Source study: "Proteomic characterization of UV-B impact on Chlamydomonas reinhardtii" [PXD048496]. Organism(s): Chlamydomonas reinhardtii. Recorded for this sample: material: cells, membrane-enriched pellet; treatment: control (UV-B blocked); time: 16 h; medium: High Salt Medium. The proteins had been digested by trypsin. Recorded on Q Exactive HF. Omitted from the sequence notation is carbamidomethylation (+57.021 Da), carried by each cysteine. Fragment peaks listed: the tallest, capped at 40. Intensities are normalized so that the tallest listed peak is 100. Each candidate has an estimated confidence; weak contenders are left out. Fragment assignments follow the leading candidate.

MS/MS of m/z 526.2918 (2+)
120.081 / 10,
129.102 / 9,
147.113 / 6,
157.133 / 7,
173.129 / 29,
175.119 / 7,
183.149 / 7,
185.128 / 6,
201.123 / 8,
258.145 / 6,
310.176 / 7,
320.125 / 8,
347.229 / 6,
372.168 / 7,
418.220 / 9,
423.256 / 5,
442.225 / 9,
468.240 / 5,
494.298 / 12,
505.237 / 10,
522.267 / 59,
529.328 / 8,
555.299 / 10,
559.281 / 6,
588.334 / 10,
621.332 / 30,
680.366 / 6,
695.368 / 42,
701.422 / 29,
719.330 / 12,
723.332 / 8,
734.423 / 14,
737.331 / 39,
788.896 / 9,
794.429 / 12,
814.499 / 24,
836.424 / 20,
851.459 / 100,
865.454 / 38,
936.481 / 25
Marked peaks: 147.113 is y1 | 347.229 is y3 | 494.298 is y4 | 695.368 is y6 | 794.429 is y7 | 851.459 is y8 | 201.123 is b2 | 258.145 is b3 | 129.102 is y1-H2O | 173.129 is a2 | 120.081 is F immonium
Best match: SLGVSNFSLK, 99%
Mods: none
Formula: C47H78N12O15
Precursor error: -1.8 ppm
Share of listed intensity explained: 36%
Backbone bonds with an ion: 6 of 9
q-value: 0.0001
From protein: NADP-dependent oxidoreductase domain-containing protein (CHLRE_10g432900v5, A0A2K3D9Z5)
Species: Chlamydomonas reinhardtii
Measured neutral mass: 1050.569 Da
Residues the ladder does not order: S1-L2, S5-N6, S8-L9